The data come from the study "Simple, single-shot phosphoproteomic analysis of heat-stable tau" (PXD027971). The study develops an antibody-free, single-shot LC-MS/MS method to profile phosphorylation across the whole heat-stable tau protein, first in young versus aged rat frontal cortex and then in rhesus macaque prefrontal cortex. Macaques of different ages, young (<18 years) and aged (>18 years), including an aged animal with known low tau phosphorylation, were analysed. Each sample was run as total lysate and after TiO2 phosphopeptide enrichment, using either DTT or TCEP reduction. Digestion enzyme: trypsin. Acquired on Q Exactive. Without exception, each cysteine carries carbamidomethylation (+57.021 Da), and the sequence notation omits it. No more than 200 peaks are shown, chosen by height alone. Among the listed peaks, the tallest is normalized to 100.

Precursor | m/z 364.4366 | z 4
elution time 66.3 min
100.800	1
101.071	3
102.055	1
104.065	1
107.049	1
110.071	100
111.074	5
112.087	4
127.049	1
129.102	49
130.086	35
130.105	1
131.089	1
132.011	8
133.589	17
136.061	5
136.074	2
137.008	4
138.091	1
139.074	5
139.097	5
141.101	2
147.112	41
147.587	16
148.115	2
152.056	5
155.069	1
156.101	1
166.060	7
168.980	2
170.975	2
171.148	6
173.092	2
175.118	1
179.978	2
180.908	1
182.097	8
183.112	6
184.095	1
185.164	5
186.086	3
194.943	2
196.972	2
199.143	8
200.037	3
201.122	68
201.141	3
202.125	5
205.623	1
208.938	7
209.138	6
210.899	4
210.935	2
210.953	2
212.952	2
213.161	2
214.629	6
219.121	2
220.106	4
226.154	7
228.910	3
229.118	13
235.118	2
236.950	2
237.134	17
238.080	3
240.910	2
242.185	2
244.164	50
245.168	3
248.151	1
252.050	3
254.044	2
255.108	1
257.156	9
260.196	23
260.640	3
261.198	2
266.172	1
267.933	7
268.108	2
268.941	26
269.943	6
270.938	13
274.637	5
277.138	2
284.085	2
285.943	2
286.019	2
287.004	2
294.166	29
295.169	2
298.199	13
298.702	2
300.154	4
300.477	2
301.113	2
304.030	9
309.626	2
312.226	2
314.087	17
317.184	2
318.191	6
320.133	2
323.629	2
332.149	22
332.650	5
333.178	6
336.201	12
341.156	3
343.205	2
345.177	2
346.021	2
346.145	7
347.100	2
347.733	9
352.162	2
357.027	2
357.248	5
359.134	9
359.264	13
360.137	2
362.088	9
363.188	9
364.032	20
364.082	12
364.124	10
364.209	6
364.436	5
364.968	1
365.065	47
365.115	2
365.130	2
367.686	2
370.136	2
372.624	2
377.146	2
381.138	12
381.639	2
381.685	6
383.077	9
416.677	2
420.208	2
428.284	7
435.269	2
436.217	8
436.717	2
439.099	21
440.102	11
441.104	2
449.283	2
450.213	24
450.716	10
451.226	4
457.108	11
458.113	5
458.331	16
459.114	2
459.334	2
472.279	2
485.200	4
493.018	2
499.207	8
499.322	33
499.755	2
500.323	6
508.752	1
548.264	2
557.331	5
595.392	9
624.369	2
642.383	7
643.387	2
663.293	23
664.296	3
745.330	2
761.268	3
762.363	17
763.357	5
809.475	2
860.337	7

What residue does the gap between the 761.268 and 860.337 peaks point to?
Gap 99.069: valine (V), residue mass 99.068.

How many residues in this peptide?
Peptide length = 12 residues.

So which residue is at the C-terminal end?
Lysine (K).

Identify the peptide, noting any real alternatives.
RHS(ph)GQDVHVVLK, firm

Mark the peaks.
147.112: y1+ +K
260.196: y2+ +L
359.264: y3+ +V
458.331: y4+ +V
595.392: y5+ +H
298.199: y5++
347.733: y6++ +V
294.166: b2+ +RH
147.587: b2++
323.629: b5++ +S(ph)GQ
761.268: b6+ +D
381.138: b6++
860.337: b7+ +V
499.207: b8++ +H
129.102: y1-H2O+
130.086: y1-NH3+
242.185: y2-H2O+
277.138: b2-NH3+
139.074: b2-NH3++
182.097: b3-H3PO4++
420.208: b4-H3PO4+
548.264: b5-H3PO4+
274.637: b5-H3PO4++
663.293: b6-H3PO4+
332.149: b6-H3PO4++
372.624: b6-NH3++
762.363: b7-H3PO4+
381.685: b7-H3PO4++
450.213: b8-H3PO4++
266.172: a2+
364.436: p++++
171.148: internal VV-CO
185.164: internal VL-CO
186.086: internal GQ
199.143: internal VV
209.138: internal VH-CO
213.161: internal VL
237.134: internal VH
301.113: internal GQD
312.226: internal VVL
336.201: internal VHV
352.162: internal DVH
435.269: internal VHVV
449.283: internal HVVL
451.226: internal DVHV
101.071: imm. Q
110.071: imm. H
112.087: imm. R-NH3
111.074: imm. H iso1
130.105: y1-H2O+ iso1
131.089: y1-NH3+ iso1
148.115: y1+ iso1
261.198: y2+ iso1
295.169: b2+ iso1
298.702: y5++ iso1
332.650: b6-H3PO4++ iso1
381.639: b6++ iso1
450.716: b8-H3PO4++ iso1
459.334: y4+ iso1
664.296: b6-H3PO4+ iso1